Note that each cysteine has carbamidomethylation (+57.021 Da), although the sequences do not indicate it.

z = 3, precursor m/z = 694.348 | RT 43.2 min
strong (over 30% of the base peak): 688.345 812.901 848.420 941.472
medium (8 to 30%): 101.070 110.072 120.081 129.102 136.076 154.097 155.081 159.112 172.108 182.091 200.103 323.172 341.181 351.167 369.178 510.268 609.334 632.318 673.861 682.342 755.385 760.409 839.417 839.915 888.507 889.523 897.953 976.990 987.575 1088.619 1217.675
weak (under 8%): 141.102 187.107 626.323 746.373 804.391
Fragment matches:
632.318,y5
760.409,y6 +K
888.507,y7 +K
987.575,y8 +V
1088.619,y9 +T
1217.675,y10 +E
609.334,y10++
673.861,y11++ +E
755.385,y12++ +Y
812.901,y13++ +D
848.420,y14++ +A
897.953,y15++ +V
941.472,y16++ +S
976.990,y17++ +A
200.103,b2 +QA
804.391,y13-NH3++
839.417,y14-H2O++
839.915,y14-NH3++
182.091,b2-H2O
369.178,b4-NH3
101.070,a1
172.108,a2
688.345,parent-H2O+++
159.112,int(SV-CO)
187.107,int(SV)
136.076,Y immonium
Candidate sequences:
#1 QASVADYEETVKKAREAW | secure
Modifications: none; Chemical formula: C91H141N25O31; Share of listed intensity explained: 79%; Cleavages seen: 13 of 17; Measured neutral mass: 2080.022 Da; Order not fixed by the main ion series: A14-W18

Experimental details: The sample was obtained from Homo sapiens. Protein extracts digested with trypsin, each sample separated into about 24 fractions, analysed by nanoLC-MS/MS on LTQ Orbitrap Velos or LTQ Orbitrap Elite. Which fragmentation method? HCD.